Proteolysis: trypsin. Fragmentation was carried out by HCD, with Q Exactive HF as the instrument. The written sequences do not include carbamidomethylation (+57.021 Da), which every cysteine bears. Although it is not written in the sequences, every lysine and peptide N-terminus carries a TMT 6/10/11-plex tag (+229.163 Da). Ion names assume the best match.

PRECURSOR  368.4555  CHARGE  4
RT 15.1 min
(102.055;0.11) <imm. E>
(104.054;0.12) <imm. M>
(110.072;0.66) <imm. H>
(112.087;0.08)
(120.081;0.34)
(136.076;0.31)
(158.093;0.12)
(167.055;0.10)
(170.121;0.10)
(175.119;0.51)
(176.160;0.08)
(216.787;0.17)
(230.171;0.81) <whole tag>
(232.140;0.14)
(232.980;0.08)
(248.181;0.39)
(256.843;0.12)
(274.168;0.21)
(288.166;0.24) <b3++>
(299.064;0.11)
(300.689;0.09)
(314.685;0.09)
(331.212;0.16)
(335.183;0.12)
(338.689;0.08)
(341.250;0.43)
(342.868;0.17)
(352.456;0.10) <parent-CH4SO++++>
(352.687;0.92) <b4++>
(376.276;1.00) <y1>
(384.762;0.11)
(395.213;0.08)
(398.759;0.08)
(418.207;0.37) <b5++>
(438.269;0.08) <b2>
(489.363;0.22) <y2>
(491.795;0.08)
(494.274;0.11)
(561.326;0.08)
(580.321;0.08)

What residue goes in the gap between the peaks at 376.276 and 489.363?
The two peaks differ by 113.087; this matches leucine or isoleucine (L/I), residue mass 113.084.

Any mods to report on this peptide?
Yes. What should be reported: oxidation on M6.

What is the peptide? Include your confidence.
{"HAHEMM(ox)LK": "95%", "HAHEM(ox)MLK": "5%"}
The doubt is over which residue is modified.

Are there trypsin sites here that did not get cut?
There are none.